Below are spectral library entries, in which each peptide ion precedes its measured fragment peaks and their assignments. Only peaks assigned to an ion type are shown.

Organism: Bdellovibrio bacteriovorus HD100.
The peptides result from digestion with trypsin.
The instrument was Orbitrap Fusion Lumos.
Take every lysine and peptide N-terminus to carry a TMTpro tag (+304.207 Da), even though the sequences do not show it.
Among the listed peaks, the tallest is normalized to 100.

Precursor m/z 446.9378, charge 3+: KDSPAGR
(232.1409) 3 [y(2)]
(305.2132) 3 [cleaved tag]
(383.2034) 7 [y(4)-NH3]
(400.2307) 13 [y(4)]
(426.7756) 14 [b(2) 2+]
(470.2918) 25 [b(3) 2+]
(487.2625) 100 [y(5)]
(602.2878) 6 [y(6)]
Posterior probability: 0.95

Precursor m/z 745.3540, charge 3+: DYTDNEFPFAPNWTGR
(120.0805) 28 [Imm-F]
(212.1022) 3 [internal-PN]
(217.1329) 16 [internal-FP-CO]
(226.0819) 3 [internal-NE-H2O]
(230.0765) 4 [internal-DN]
(232.1398) 2 [y(2)]
(244.0924) 4 [internal-NE]
(245.1279) 17 [internal-FP]
(316.1649) 10 [y(3)-NH3]
(333.1877) 4 [y(3)]
(365.6842) 9 [y(6) 2+]
(398.1817) 3 [internal-PNW]
(401.2017) 2 [y(7) 2+]
(420.2413) 16 [b(1)]
(499.2302) 3 [internal-PNWT]
(519.2664) 5 [y(4)]
(523.2636) 8 [y(9) 2+]
(555.3092) 3 [a(2)]
(583.3041) 19 [b(2)]
(616.2794) 2 [y(5)-NH3]
(633.3069) 6 [y(5)]
(666.3419) 5 [b(3)-H2O]
(684.3522) 18 [b(3)]
(713.3337) 5 [y(6)-NH3]
(730.3610) 58 [y(6)]
(781.3693) 2 [b(4)-H2O]
(784.3787) 3 [y(7)-NH3]
(799.3781) 42 [b(4)]
(801.3976) 23 [y(7)]
(885.4302) 3 [a(5)]
(913.4200) 24 [b(5)]
(948.4656) 22 [y(8)]
(1014.4698) 11 [a(6)]
(1028.4971) 4 [y(9)-NH3]
(1042.4634) 43 [b(6)]
(1045.5186) 100 [y(9)]
(1161.5417) 3 [a(7)]
(1172.5079) 2 [b(7)-NH3]
(1189.5349) 9 [b(7)]
(1192.5906) 5 [y(10)]
Posterior probability: 0.99

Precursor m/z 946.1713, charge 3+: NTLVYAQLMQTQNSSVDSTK
(136.0753) 16 [Imm-Y]
(200.1022) 4 [internal-AQ]
(202.0816) 2 [internal-NS]
(212.1026) 3 [internal-QT-H2O]
(230.1126) 6 [internal-QT]
(235.1070) 6 [internal-YA]
(243.1077) 2 [internal-QN]
(260.1053) 6 [internal-MQ]
(305.2136) 3 [cleaved tag]
(343.1423) 3 [internal-MQT-H2O]
(361.1519) 3 [internal-MQT]
(363.1652) 13 [internal-YAQ]
(373.1897) 4 [internal-QLM]
(419.2572) 5 [b(1)]
(451.3192) 22 [y(1)]
(520.3041) 10 [b(2)]
(552.3666) 18 [y(2)]
(605.3989) 3 [a(3)]
(615.3772) 2 [b(3)-H2O]
(633.3879) 38 [b(3)]
(639.3979) 32 [y(3)]
(704.4607) 4 [a(4)]
(732.4556) 100 [b(4)]
(736.4153) 4 [y(4)-H2O]
(754.4247) 46 [y(4)]
(853.4930) 15 [y(5)]
(867.5226) 3 [a(5)]
(895.5188) 32 [b(5)]
(922.5089) 3 [y(6)-H2O]
(940.5254) 19 [y(6)]
(966.5552) 29 [b(6)]
(1027.5565) 14 [y(7)]
(1066.6240) 3 [a(7)]
(1094.6135) 35 [b(7)]
(1124.5769) 5 [y(8)-NH3]
(1141.5996) 15 [y(8)]
(1179.7046) 2 [a(8)]
(1207.6975) 21 [b(8)]
(1252.6382) 5 [y(9)-NH3]
(1269.6592) 5 [y(9)]
(1338.7383) 8 [b(9)]
(1353.6848) 2 [y(10)-NH3]
(1370.7091) 6 [y(10)]
(1466.8008) 3 [b(10)]
(1481.7389) 2 [y(11)-NH3]
(1498.7539) 2 [y(11)]
Posterior probability: 0.99

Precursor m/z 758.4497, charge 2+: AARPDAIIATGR
(175.1186) 49 [y(1)]
(232.1400) 14 [y(2)]
(305.2151) 13 [cleaved tag]
(316.1620) 10 [y(3)-NH3]
(333.1881) 10 [y(3)]
(348.2533) 12 [a(1)]
(376.2517) 14 [b(1)]
(517.3107) 9 [y(5)]
(586.3617) 14 [b(3)-NH3]
(603.3887) 23 [b(3)]
(701.4301) 99 [y(7)]
(749.9423) 100 [precursor-NH3 2+]
(815.4685) 72 [b(5)]
(913.5108) 33 [y(9)]
Posterior probability: 0.99

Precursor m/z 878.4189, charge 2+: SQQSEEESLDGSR
(302.1451) 8 [y(3)-NH3]
(319.1721) 100 [y(3)]
(392.2462) 11 [b(1)]
(417.1736) 5 [y(4)-NH3]
(434.1992) 8 [y(4)]
(520.3069) 8 [b(2)]
(634.3138) 15 [y(6)]
(648.3628) 9 [b(3)]
(735.3933) 6 [b(4)]
(763.3538) 6 [y(7)]
(864.4362) 8 [b(5)]
(869.4146) 12 [precursor-H2O 2+]
(869.9019) 12 [precursor-NH3 2+]
(892.3952) 8 [y(8)]
(993.4765) 5 [b(6)]
(1108.4741) 13 [y(10)]
(1122.5142) 9 [b(7)]
(1209.5500) 8 [b(8)]
(1219.5170) 5 [y(11)-NH3]
(1236.5328) 6 [y(11)]
(1364.5892) 7 [y(12)]
(1419.6495) 4 [b(10)-H2O]
(1437.6631) 20 [b(10)]
Posterior probability: 0.99